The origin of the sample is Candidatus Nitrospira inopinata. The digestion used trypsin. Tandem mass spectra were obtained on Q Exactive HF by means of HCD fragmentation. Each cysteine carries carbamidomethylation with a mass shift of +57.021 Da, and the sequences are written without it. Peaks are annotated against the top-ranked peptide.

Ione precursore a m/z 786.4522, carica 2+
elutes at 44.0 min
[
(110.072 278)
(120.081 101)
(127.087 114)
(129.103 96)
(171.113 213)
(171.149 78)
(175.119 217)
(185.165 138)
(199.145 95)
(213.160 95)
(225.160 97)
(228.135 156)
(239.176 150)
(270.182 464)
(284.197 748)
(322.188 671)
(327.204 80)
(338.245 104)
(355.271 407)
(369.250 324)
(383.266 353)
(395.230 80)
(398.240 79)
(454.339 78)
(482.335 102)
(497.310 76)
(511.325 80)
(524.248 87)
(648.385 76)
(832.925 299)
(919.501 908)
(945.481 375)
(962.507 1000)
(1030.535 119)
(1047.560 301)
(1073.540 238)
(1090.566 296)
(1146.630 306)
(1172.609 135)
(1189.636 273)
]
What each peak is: 120.081 immonium F, 171.113 b2+, 171.149 VV-CO internal, 175.119 y1+, 185.165 LV-CO internal, 199.145 VV internal, 213.160 LV internal, 228.135 VQ internal, 270.182 GLV internal, 284.197 b3+, 322.188 y2+, 327.204 VVQ internal, 355.271 a4+, 369.250 GLVV internal, 383.266 b4+, 454.339 a5+, 482.335 b5+, 524.248 y4+, 945.481 y8-NH3+, 962.507 y8+, 1073.540 y9-NH3+, 1090.566 y9+, 1172.609 y10-NH3+, 1189.636 y10+
Call: IGLVVQPVAK(+43.01)SDFR
Est. probability: 0.85
Modifications: carbamylation on K10 | Calculated mass: 1570.8831 Da | Error: +4.3 ppm | Explained intensity: 68% | Bonds covered: 8 of 13 | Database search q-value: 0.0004 | Neutral mass: 1570.890 Da | Order taken from the database: I1-G2, P7-K10, S11-D12